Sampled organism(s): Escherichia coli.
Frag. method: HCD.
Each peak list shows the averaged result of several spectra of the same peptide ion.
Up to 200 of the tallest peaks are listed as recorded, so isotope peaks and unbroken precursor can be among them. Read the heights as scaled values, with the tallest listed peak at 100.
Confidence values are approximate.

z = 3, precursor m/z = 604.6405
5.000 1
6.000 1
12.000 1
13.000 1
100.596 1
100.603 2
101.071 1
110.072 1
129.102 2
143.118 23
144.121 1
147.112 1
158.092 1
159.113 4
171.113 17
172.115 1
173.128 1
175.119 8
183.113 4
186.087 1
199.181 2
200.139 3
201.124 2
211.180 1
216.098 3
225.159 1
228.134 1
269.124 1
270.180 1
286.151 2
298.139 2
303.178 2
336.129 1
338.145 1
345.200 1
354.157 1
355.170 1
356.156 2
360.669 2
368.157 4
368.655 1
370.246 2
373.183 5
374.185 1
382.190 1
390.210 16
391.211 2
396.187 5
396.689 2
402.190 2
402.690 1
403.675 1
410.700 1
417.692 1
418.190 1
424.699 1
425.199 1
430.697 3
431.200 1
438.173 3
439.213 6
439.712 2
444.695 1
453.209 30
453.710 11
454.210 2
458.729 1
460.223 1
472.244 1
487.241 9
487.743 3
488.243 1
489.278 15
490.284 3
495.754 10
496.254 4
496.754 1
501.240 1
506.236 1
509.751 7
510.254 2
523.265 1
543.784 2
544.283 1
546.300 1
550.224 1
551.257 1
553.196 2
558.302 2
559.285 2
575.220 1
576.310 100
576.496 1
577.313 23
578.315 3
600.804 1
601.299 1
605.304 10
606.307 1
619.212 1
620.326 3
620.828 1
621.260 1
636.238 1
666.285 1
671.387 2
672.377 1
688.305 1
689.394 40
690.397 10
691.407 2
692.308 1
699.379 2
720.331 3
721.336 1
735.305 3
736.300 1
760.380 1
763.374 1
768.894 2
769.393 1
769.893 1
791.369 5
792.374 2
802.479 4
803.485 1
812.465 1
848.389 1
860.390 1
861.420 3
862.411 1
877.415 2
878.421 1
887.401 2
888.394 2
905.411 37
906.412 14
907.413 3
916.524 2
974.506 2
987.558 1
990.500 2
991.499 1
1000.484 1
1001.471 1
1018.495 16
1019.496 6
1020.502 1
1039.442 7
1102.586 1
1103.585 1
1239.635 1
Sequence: AVVM[Carbamidomethyl]DHDANIISVSQR
How sure: 0.80
Could also be: [Carbamidomethyl]-AVVMDHDANIISVSQR - 0.10; AVVMDH[Carbamidomethyl]DANIISVSQR - 0.05
Taxon: Escherichia coli
Matched peaks, assuming the first:
101.07,imm(Q)
110.07,imm(H)
143.12,a2
144.12,a2 iso1
158.09,y1-17
171.11,b2
172.12,b2 iso1
173.13,int IS-28
175.12,y1
183.11,int IS-18
186.09,int AN
200.14,int NI-28
201.12,int IS
216.10,int SQ
228.13,int NI
270.18,b3
286.15,y2-17
303.18,y2
345.20,y6^2
373.18,y3-17
374.19,y3-17 iso1
390.21,y3
391.21,y3 iso1
438.17,int HDAN
489.28,y4
490.28,y4 iso1
558.30,y5-18
559.29,y5-17
576.31,y5
577.31,y5 iso1
578.32,y5 iso2
620.33,y11^2
620.83,y11^2 iso1
671.39,y6-18
689.39,y6
690.40,y6 iso1
691.41,y6 iso2
802.48,y7
803.49,y7 iso1
916.52,y8
987.56,y9
1102.59,y10
1103.59,y10 iso1
1239.64,y11